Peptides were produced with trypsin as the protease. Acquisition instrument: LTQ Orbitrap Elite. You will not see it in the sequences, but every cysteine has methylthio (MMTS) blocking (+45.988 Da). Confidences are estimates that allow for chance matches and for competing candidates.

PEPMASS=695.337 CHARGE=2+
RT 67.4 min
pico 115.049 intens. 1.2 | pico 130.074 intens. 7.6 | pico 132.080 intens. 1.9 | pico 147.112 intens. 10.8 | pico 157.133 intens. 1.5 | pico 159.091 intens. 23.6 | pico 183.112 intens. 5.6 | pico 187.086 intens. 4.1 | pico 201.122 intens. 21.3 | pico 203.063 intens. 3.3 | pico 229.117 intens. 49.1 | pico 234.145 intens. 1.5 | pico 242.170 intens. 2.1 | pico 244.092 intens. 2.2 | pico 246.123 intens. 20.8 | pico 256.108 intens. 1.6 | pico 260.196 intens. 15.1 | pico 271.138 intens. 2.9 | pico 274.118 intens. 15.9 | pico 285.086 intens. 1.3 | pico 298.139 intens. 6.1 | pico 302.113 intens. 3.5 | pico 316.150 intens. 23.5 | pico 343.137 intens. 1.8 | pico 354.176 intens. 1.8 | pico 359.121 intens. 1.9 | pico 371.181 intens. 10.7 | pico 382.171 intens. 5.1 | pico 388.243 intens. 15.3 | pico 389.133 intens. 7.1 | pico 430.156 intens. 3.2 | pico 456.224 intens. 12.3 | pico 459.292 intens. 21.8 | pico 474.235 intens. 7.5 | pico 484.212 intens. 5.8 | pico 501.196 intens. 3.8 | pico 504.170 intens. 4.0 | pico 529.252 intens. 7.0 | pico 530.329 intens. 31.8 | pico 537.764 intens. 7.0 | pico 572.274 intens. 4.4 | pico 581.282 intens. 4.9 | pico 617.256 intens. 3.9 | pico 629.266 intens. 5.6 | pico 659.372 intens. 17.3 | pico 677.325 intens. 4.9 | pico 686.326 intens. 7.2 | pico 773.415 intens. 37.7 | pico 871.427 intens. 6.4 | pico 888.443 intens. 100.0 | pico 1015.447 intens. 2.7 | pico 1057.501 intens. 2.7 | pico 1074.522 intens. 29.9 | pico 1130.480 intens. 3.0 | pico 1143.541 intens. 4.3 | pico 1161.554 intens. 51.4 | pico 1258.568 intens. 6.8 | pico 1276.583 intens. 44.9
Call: IDSWDNEAAQIK, 99%
Formula: C60H92N16O22
Calculated monoisotopic mass: 1388.6572 Da
Backbone bonds with an ion: 10 of 11
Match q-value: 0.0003
Precursor neutral mass: 1388.659 Da
Residues whose order the peaks leave open: A9-Q10
Annotated peaks: y1 = 147.112 | y2 = 260.196 | y4 = 459.292 | y5 = 530.329 | y6 = 659.372 | y7 = 773.415 | y8 = 888.443 | y9 = 1074.522 | y9(2+) = 537.764 | y10 = 1161.554 | y10(2+) = 581.282 | y11 = 1276.583 | b2 = 229.117 | b3 = 316.150 | b5 = 617.256 | b10 = 1130.480 | y9-NH3 = 1057.501 | y9-NH3(2+) = 529.252 | y10-H2O = 1143.541 | y10-H2O(2+) = 572.274 | y11-H2O = 1258.568 | b3-H2O = 298.139 | a2 = 201.122 | parent-H2O(2+) = 686.326 | NE internal = 244.092 | SW-CO internal = 246.123 | SW-H2O internal = 256.108 | AAQ internal = 271.138 | SW internal = 274.118 | WD internal = 302.113 | DNE internal = 359.121 | DNEA internal = 430.156 | DSWD internal = 504.170 | imm(W) = 159.091